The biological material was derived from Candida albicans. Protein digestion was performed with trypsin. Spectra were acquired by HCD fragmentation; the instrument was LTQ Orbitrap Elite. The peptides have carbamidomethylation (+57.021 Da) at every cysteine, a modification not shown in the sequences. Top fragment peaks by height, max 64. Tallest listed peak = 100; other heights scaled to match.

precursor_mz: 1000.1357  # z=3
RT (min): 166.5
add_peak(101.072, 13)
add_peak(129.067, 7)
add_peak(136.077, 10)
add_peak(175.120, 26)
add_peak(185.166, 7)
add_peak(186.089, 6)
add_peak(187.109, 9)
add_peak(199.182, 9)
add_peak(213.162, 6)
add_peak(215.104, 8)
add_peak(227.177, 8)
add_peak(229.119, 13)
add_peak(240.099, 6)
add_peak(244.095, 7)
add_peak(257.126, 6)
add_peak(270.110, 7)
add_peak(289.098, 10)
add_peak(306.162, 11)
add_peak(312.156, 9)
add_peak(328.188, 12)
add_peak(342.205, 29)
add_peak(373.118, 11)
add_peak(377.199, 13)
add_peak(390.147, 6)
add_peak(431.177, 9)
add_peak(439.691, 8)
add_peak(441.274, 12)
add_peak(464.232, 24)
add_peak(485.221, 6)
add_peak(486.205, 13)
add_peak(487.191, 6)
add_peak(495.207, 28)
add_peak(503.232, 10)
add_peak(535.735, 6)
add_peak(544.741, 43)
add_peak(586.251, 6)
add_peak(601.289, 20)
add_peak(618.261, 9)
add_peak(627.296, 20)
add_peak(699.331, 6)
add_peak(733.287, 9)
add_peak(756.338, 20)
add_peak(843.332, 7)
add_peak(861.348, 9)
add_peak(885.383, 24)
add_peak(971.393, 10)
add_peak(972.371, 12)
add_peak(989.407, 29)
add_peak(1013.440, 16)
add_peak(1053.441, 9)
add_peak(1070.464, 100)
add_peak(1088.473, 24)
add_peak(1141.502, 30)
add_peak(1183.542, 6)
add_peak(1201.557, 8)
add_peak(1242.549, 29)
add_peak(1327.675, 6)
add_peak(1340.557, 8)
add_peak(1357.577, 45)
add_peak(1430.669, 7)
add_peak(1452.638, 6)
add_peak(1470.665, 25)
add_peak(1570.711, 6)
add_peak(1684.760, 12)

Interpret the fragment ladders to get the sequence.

Precursor: m/z 1000.1357; charge: 3+; neutral mass: 2997.385 Da.

Start at 19.018 (water plus a proton) and follow the y series from the C-terminus:
y1 175.120: +156.102 = R
y2 306.162: +131.042 = M
y3 377.199: +71.037 = A
y4 464.232: +87.033 = S
y5 627.296: +163.064 = Y
y6 756.338: +129.042 = E
y7 885.383: +129.045 = E
y8 1013.440: +128.057 = Q
y9 1070.464: +57.024 = G
y10 1141.502: +71.038 = A
y11 1242.549: +101.047 = T
y12 1357.577: +115.028 = D
y13 1470.665: +113.088 = L/I
y15 1684.760: +214.095 = a mass that would fit D + V
Final y -> MH+: 1313.63 = a stretch of undetermined residues

The b ions, taken from the N-terminus, build up from a proton (1.007):
b2 289.098: +288.091 = a mass that would fit C(+57.02) + Q
b3 390.147: +101.049 = T
b4 503.232: +113.085 = L/I
b5 618.261: +115.029 = D
b6 733.287: +115.026 = D
b7 861.348: +128.061 = Q
b8 989.407: +128.059 = Q
b9 1088.473: +99.066 = V
b10 1201.557: +113.084 = L/I

Between the cleavages of b 1201.557 and y 1684.760, by the precursor mass: 113.08 = L/I

These singly charged ions give only part of the sequence: [288.091 Da]TLDDQQVLL[214.095 Da]LDTAGQEEYSAMR. L stands for leucine or isoleucine, which have the same mass.

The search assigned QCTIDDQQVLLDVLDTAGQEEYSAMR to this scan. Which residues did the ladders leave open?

- QC(+57.02): calculated 288.089, observed 288.091
- DV: calculated 214.095, observed 214.095
Peptide mass: 2997.370 Da (calculated).

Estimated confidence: 0.99
Fragment matches:
- 101.072: a1
- 129.067: internal AG
- 136.077: imm Y
- 175.120: y1
- 185.166: internal VL-CO
- 186.089: internal GQ
- 187.109: internal DV-CO
- 199.182: internal LL-CO
- 213.162: internal VL
- 215.104: internal DV
- 227.177: internal LL
- 229.119: internal ID
- 244.095: internal DQ
- 257.126: internal QQ
- 289.098: b2
- 306.162: y2
- 328.188: internal LDV
- 342.205: internal LLD
- 373.118: b3-NH3
- 377.199: y3
- 390.147: b3
- 441.274: internal VLLD
- 464.232: y4
- 485.221: b4-H2O
- 486.205: b4-NH3
- 503.232: b4
- 535.735: y9^2+
- 618.261: b5
- 627.296: y5
- 733.287: b6
- 756.338: y6
- 843.332: b7-H2O
- 861.348: b7
- 885.383: y7
- 971.393: b8-H2O
- 972.371: b8-NH3
- 989.407: b8
- 1013.440: y8
- 1053.441: y9-NH3
- 1070.464: y9
- 1088.473: b9
- 1141.502: y10
- 1183.542: b10-H2O
- 1201.557: b10
- 1242.549: y11
- 1340.557: y12-NH3
- 1357.577: y12
- 1470.665: y13
- 1684.760: y15